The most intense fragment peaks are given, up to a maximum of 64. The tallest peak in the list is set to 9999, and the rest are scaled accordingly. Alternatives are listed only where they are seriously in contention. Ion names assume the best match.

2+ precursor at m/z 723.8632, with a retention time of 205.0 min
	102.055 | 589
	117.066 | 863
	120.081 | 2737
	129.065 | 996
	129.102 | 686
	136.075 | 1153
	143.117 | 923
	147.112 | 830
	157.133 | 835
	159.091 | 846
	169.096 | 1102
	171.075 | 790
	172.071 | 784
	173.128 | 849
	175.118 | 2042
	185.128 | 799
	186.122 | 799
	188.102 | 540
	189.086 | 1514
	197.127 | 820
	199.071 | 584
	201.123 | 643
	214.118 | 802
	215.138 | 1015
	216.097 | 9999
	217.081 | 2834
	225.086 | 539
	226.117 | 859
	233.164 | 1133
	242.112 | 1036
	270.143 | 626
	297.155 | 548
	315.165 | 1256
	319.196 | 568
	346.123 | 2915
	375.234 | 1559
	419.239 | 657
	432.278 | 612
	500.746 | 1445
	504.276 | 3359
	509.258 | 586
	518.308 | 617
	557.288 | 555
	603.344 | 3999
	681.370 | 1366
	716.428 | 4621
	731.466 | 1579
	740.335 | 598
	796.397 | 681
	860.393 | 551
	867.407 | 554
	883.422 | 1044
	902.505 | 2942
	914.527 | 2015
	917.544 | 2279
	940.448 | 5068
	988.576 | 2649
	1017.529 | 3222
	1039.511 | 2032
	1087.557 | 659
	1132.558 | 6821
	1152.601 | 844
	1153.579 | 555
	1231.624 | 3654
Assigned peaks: 175.118 (y_1), 375.234 (y_3), 504.276 (y_4), 603.344 (y_5), 716.428 (y_6), 902.505 (y_7), 1017.529 (y_8), 1132.558 (y_9), 1231.624 (y_10), 216.097 (b_2), 315.165 (b_3), 199.071 (b_2-NH3), 297.155 (b_3-H2O), 188.102 (a_2), 173.128 (int SI-CO), 186.122 (int NV-CO), 189.086 (int ES-CO), 201.123 (int SI), 214.118 (int NV), 217.081 (int ES), 102.055 (imm E), 159.091 (imm W)
Leading candidate: TNVDDWLVESIR [confident]
Chemical formula: C63H99N17O22 | Monoisotopic mass: 1445.7151 Da | Precursor error: -2.2 ppm | Matched intensity: 52% | Cleavages seen: 9 of 11 | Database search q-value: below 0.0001 | Precursor neutral mass: 1445.712 Da | Residues the ladder does not order: T1-N2, S10-I11

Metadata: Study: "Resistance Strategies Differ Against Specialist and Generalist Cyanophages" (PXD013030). The sample: organism: Synechococcus; treatment: cyanophage infection. The peptides come from proteins digested with trypsin. MS/MS on Q Exactive, fragmentation by HCD.